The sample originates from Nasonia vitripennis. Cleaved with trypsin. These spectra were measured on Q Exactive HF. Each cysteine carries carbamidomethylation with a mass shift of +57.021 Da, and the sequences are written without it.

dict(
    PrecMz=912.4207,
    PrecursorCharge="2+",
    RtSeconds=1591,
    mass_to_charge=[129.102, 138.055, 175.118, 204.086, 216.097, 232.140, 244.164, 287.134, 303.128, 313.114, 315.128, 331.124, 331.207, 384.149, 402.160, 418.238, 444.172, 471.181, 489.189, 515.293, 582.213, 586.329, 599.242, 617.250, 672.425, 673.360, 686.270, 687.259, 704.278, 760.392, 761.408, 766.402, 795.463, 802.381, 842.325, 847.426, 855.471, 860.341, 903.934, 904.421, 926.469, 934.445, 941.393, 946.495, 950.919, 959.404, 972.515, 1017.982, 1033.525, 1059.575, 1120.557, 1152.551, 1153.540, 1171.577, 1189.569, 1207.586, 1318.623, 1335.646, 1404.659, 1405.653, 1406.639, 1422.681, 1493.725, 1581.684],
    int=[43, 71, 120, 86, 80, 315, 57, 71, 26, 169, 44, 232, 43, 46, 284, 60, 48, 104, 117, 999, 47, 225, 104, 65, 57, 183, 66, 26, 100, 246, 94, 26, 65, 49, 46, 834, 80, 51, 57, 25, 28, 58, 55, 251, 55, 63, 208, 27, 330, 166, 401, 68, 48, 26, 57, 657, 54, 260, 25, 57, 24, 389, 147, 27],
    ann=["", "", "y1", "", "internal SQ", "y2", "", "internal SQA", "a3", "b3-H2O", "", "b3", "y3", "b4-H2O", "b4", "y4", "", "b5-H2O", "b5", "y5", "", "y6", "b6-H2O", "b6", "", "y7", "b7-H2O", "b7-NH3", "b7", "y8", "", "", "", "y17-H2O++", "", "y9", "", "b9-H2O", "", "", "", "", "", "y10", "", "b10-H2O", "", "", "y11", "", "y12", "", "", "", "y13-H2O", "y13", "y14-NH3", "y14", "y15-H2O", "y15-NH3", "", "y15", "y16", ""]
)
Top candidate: DSQASQSSSVSSSAPSVGR
Assignment confidence: 99%
Chemical formula: C70H118N24O33
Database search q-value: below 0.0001
Species: Nasonia vitripennis
Neutral mass: 1822.827 Da
Order taken from the database: D1-Q3